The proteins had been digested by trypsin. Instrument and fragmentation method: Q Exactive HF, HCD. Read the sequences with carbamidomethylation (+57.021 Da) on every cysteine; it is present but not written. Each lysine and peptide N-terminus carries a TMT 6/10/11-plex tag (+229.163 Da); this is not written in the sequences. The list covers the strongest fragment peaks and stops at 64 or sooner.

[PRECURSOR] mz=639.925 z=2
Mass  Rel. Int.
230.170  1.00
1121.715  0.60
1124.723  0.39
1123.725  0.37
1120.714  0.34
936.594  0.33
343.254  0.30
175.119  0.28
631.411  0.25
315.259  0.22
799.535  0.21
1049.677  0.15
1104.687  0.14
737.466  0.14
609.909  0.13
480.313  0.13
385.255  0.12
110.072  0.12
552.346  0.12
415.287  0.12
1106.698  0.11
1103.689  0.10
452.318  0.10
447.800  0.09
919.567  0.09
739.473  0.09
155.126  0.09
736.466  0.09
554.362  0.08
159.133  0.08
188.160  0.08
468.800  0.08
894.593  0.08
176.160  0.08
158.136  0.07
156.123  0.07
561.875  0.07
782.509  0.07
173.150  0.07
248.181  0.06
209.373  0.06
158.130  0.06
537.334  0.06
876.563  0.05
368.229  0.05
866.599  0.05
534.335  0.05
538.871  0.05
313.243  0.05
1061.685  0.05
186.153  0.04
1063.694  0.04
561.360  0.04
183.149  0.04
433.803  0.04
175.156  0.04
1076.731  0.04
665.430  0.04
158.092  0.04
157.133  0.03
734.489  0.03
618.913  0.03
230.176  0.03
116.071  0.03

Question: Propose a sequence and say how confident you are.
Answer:
1) LHGKPIR | 95%

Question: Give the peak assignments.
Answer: imm H at 110.072, y(1)-NH3 at 158.092, y(1) at 175.119, cleaved tag at 230.170, a(1) at 315.259, b(1) at 343.254, y(3)-NH3 at 368.229, y(3) at 385.255, b(4)(2+) at 447.800, a(2) at 452.318, y(6)(2+) at 468.800, b(2) at 480.313, b(3) at 537.334, internal-HGK at 552.346, precursor-NH3(2+) at 631.411, y(5)-NH3 at 782.509, y(5) at 799.535, a(4) at 866.599, b(4) at 894.593, y(6)-NH3 at 919.567, y(6) at 936.594

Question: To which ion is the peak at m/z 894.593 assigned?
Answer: The ion observed at m/z 894.593 is b(4). It represents the first 4 residues (LHGK), charge 1+.

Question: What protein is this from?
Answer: Polypyrimidine tract-binding protein 1 (PTBP1, P26599), residues 425 to 431.

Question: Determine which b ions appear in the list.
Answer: b1, b2, b3 and b4.

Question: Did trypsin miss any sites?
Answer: None present.